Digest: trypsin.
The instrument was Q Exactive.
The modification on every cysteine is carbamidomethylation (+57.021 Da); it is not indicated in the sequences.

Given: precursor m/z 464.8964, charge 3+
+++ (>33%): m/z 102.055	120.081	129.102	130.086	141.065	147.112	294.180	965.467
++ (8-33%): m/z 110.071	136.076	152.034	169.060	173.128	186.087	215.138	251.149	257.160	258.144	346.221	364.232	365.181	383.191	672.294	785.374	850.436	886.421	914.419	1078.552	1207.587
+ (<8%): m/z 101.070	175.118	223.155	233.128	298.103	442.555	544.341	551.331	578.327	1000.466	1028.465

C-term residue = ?
Lysine, written K.

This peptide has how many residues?
Peptide length = 12 residues.

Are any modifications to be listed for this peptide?
Modifications to report: none.

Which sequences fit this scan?
  ANEIDRAEAEFK (prob. 99%)

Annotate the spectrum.
y1	147.112
y2	294.180
y7	850.436
y8	965.467
y9	1078.552
y10	1207.587
b2	186.087
y1-H2O	129.102
y1-NH3	130.086
b2-NH3	169.060
b3-NH3	298.103
immonium E	102.055
immonium F	120.081

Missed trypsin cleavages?
1 found, after R6.

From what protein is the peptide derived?
Tetratricopeptide repeat protein (HMPREF9195_00105, A0AA87NNY9, Treponema medium), residues 49 to 60.